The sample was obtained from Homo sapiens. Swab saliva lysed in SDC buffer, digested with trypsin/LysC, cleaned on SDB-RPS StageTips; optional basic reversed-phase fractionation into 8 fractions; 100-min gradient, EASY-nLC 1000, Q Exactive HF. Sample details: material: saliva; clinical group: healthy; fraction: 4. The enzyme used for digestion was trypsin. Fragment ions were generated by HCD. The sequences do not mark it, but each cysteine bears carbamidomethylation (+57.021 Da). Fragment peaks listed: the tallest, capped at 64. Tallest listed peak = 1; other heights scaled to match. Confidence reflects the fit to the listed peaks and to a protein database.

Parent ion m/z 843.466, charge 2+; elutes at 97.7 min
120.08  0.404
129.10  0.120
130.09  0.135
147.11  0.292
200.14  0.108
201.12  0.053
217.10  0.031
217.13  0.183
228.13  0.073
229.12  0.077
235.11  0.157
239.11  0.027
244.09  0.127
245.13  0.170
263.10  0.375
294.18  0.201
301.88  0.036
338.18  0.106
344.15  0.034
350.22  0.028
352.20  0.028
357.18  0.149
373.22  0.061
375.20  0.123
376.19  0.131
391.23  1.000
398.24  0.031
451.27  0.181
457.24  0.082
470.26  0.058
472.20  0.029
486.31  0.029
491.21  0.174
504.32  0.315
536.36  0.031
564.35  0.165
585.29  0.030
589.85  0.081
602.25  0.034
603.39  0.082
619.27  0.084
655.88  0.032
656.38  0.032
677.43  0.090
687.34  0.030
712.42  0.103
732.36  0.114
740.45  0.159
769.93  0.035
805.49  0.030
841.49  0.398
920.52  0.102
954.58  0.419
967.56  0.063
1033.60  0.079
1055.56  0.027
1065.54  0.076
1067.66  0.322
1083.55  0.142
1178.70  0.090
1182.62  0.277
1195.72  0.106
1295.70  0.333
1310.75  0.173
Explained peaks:
147.11 → y(1) +K
294.18 → y(2) +F
391.23 → y(3) +P
504.32 → y(4) +L
603.39 → y(5) +V
740.45 → y(6) +H
841.49 → y(7) +T
954.58 → y(8) +I
1067.66 → y(9) +L
1195.72 → y(10) +Q
1310.75 → y(11) +D
655.88 → y(11)^2
712.42 → y(12)^2 +L
769.93 → y(13)^2 +D
263.10 → b(2) +FD
376.19 → b(3) +L
491.21 → b(4) +D
619.27 → b(5) +Q
732.36 → b(6) +L
1083.55 → b(9) +ITH
1182.62 → b(10) +V
1295.70 → b(11) +L
129.10 → y(1)-H2O
130.09 → y(1)-NH3
373.22 → y(3)-H2O
486.31 → y(4)-H2O
1178.70 → y(10)-NH3
589.85 → y(10)-NH3^2
602.25 → b(5)-NH3
1065.54 → b(9)-H2O
235.11 → a(2)
1055.56 → a(9)
201.12 → internal-DL-CO
217.13 → internal-PF-CO
229.12 → internal-DL
239.11 → internal-TH
244.09 → internal-DQ
245.13 → internal-PF
338.18 → internal-THV
344.15 → internal-DLD
350.22 → internal-HVL
352.20 → internal-ITH
357.18 → internal-LDQ
451.27 → internal-ITHV
470.26 → internal-LDQL
472.20 → internal-DLDQ
120.08 → immonium F
656.38 → y(11)^2 isotope
First choice: FDLDQLITHVLPFK
Chance of being right: 99%
Modifications: none | Molecular formula: C81H124N18O21 | Calculated mass: 1684.9188 Da | Bond coverage: 13 of 13 | Protein match: All-trans-retinol dehydrogenase [NAD(+)] ADH7 (ADH7, P40394) | Protein positions: 352-365 | Organism: Homo sapiens